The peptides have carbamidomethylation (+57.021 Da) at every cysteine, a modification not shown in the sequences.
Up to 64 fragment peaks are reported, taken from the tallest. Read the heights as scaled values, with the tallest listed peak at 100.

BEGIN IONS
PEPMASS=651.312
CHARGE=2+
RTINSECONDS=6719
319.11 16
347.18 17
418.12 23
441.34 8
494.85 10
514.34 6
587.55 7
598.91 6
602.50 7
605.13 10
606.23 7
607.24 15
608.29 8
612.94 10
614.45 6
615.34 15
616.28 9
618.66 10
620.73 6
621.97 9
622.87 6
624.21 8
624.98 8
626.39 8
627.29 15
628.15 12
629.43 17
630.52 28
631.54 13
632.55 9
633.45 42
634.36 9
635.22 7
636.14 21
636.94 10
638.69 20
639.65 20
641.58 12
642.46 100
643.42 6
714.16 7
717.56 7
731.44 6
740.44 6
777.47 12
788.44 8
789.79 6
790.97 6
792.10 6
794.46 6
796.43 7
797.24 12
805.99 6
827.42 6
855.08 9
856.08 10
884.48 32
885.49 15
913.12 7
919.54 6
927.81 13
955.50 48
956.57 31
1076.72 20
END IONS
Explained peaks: {"y3": 441.34, "y4": 627.29, "y5": 740.44, "y6": 827.42, "y7": 884.48, "y8": 955.50, "b2": 347.18, "b3": 418.12, "a2": 319.11, "precursor-H2O 2+": 642.46, "y7 13C": 885.49, "y8 13C": 956.57}
Assignment: CWAGSLWFFK, almost certain
Elemental formula: C65H84N14O13S
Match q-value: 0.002
Precursor neutral mass: 1300.609 Da

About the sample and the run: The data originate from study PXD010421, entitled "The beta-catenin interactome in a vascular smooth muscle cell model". Organism: Rattus norvegicus. Experimental condition: strain: A10 (ATCC CRL-1476); material: aortic vascular smooth muscle cells; medium: high glucose DMEM with 10% fetal bovine serum; treatment: rabbit serum control pull-down; extract: immunoprecipitate eluate. Protease: trypsin. Fragmentation: CID; instrument: LTQ Orbitrap Elite. MS2 resolution: low (0.5 m/z tolerance).